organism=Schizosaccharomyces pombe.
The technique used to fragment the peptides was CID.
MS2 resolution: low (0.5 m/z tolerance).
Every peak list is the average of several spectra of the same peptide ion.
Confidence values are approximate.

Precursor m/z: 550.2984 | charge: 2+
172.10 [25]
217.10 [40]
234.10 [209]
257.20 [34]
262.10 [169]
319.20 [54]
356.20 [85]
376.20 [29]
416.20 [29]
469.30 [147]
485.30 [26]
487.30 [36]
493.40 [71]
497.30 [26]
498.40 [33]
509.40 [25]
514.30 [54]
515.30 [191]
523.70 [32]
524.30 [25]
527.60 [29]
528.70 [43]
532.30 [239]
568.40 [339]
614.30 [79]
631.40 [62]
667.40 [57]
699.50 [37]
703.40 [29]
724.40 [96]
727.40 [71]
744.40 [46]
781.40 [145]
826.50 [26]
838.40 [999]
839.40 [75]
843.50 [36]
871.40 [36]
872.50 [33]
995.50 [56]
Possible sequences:
- NFGGGVVLVTH (high)
Molecular formula: C50H78N14O14
Calculated monoisotopic mass: 1098.5822 Da
Intensity explained: 86%
Bond coverage: 9 of 10
Organism: Schizosaccharomyces pombe
Assigned peaks:
838.40 → y9
568.40 → y5
532.30 → b6
234.10 → a2
515.30 → b6-17
262.10 → b2
469.30 → y4
781.40 → y8
724.40 → y7
356.20 → y3
614.30 → b7-17
839.40 → y9 M+1
727.40 → b8-17
493.40 → y10^2
631.40 → b7
667.40 → y6
514.30 → b6-18
319.20 → b3
744.40 → b8
843.50 → b9
257.20 → y2
416.20 → b5-17
376.20 → b4
826.50 → b9-17